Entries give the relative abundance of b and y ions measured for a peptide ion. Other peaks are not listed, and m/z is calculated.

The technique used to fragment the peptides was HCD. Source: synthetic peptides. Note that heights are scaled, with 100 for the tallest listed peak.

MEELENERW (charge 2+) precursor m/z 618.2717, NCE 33
205.097	5	y1
261.090	58	b2
361.198	12	y2
390.133	32	b3
490.241	9	y3
503.217	3	b4
604.284	37	y4
733.326	61	y5
846.410	64	y6
975.453	100	y7
1031.446	2	b8
1104.496	41	y8

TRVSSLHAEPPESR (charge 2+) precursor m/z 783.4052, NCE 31
175.119	10	y1
258.156	5	b2
262.151	49	y2
585.299	100	y5
644.373	2	b6
714.342	2	y6
781.432	4	b7
785.379	6	y7
852.469	4	b8
922.438	8	y8
981.511	79	b9
1035.522	4	y9
1122.554	3	y10
1209.586	4	y11
1304.659	26	b12
1308.654	6	y12

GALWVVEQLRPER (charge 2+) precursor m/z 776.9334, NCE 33
129.066	3	b2
175.119	100	y1
242.150	53	b3
399.733	36	y6 2+
401.214	87	y3
428.229	69	b4
464.254	7	y7 2+
513.788	13	y8 2+
527.298	44	b5
557.315	10	y4
563.322	20	y9 2+
626.366	19	b6
656.362	64	y10 2+
670.399	10	y5
712.904	27	y11 2+
748.423	8	y12 2+
755.409	16	b7
798.458	27	y6
883.467	5	b8
927.501	17	y7
996.551	8	b9
1026.569	33	y8
1125.637	28	y9
1152.652	40	b10
1249.705	3	b11
1311.717	8	y10
1378.748	47	b12

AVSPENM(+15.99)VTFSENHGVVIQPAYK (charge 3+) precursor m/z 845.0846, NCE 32
147.113	10	y1
171.113	20	b2
258.145	7	b3
310.176	12	y2
478.266	32	y4
556.317	3	y10 2+
606.325	4	y5
719.409	5	y6
721.375	4	y13 2+
794.910	5	y14 2+
818.477	8	y7
845.433	100	y15 2+
894.968	5	y16 2+
964.465	3	b18 2+
974.567	9	y9
1025.507	6	y18 2+
1090.028	4	y19 2+
1138.554	6	y20 2+
1588.812	3	y14

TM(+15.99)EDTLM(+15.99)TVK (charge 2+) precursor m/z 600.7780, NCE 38
147.113	80	y1
246.181	31	y2
249.090	100	b2
347.229	49	y3
378.133	7	b3
493.160	10	b4
494.264	34	y4
594.208	2	b5
607.348	15	y5
707.292	9	b6
708.396	27	y6
823.423	28	y7
952.466	35	y8
1099.501	2	y9

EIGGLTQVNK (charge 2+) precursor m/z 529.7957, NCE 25
147.113	9	y1
243.134	18	b2
261.156	20	y2
300.155	1	b3
351.711	4	y6 2+
357.177	1	b4
360.224	13	y3
380.222	1	y7 2+
408.732	12	y8 2+
465.274	4	y9 2+
470.261	4	b5
488.283	11	y4
571.309	1	b6
589.330	63	y5
702.414	11	y6
759.436	11	y7
798.436	2	b8
816.457	100	y8

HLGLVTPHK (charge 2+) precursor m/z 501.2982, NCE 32
147.113	11	y1
251.150	100	b2
284.172	15	y2
308.172	7	b3
311.190	1	b6 2+
376.227	1	y7 2+
381.224	62	y3
421.256	10	b4
428.245	14	b8 2+
432.769	1	y8 2+
482.272	9	y4
520.324	10	b5
581.341	8	y5
621.372	17	b6
694.425	4	y6
718.425	7	b7
751.446	96	y7
855.484	6	b8
864.530	35	y8

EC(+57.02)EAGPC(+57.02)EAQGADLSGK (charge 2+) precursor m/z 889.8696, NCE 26
147.113	3	y1
204.134	25	y2
290.081	30	b2
291.166	43	y3
404.250	17	y4
419.123	31	b3
490.160	25	b4
519.277	28	y5
547.182	23	b5
590.314	9	y6
616.782	43	y12 2+
644.234	3	b6
645.293	40	y13 2+
647.336	58	y7
680.812	29	y14 2+
745.333	20	y15 2+
775.394	26	y8
804.265	5	b7
825.348	8	y16 2+
846.432	45	y9
933.308	9	b8
975.474	21	y10
1004.345	8	b9
1132.403	11	b10
1135.505	8	y11
1189.425	2	b11
1232.558	77	y12
1260.462	5	b12
1289.579	100	y13
1360.616	35	y14
1375.489	3	b13
1488.573	5	b14
1489.659	14	y15
1575.605	3	b15

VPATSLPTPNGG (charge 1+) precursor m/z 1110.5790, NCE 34
197.128	7	b2
247.104	6	y3
268.166	5	b3
344.156	100	y4
369.213	6	b4
445.204	10	y5
456.245	7	b5
542.257	33	y6
569.329	10	b6
655.341	7	y7
666.382	2	b7
767.430	4	b8